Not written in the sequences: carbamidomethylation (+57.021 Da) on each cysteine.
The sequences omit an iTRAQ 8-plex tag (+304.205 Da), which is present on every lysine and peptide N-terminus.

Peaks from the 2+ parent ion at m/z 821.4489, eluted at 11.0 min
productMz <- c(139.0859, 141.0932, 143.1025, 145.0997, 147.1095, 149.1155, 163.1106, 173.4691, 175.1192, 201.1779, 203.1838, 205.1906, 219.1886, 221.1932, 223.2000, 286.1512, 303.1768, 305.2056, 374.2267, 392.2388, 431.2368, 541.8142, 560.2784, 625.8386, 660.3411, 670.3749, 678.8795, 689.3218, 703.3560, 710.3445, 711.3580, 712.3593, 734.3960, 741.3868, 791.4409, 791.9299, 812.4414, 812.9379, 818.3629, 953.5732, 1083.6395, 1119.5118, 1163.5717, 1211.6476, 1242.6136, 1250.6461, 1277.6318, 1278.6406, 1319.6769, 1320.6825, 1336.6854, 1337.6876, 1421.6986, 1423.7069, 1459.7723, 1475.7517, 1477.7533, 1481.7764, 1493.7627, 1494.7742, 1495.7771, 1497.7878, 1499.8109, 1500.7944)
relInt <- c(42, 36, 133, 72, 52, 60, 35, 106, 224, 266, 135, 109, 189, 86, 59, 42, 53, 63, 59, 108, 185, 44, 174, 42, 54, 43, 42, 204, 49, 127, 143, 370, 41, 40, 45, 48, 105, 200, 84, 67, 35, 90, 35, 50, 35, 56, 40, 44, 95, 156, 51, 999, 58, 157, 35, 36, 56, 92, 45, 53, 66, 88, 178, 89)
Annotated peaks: 175.1192 is y1 +R, 303.1768 is y2 +Q, 431.2368 is y3 +Q, 560.2784 is y4 +E, 689.3218 is y5 +E, 818.3629 is y6 +E, 1250.6461 is y7 +K, 625.8386 is y7²⁺, 392.2388 is b1 +S, 953.5732 is b3 +KE, 541.8142 is b4²⁺ +E, 670.3749 is b6²⁺ +EQ, 734.3960 is b7²⁺ +Q, 286.1512 is y2-NH3, 812.4414 is precursor-H2O²⁺, 812.9379 is precursor-NH3²⁺
Peptide: SKEEEQQR
Chance of being right: 0.99
PTMs: only the fixed ones
Monoisotopic mass: 1640.8943 Da
Mass error: -6.7 ppm
Explained intensity: 25%
Backbone bonds with an ion: 7 of 7
Order taken from the database: none

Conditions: Sample: Sus scrofa domesticus. Sample details: run type: fraction series; strain: Duroc x Landrace x Large White crossbred; material: longissimus dorsi skeletal muscle; multiplexed diets: control (1.31% lysine), lysine deficiency (0.83% lysine), lysine rescue, pooled reference; fraction: 14. Cleaved with trypsin. Spectra were acquired by HCD fragmentation; the instrument was Orbitrap Fusion.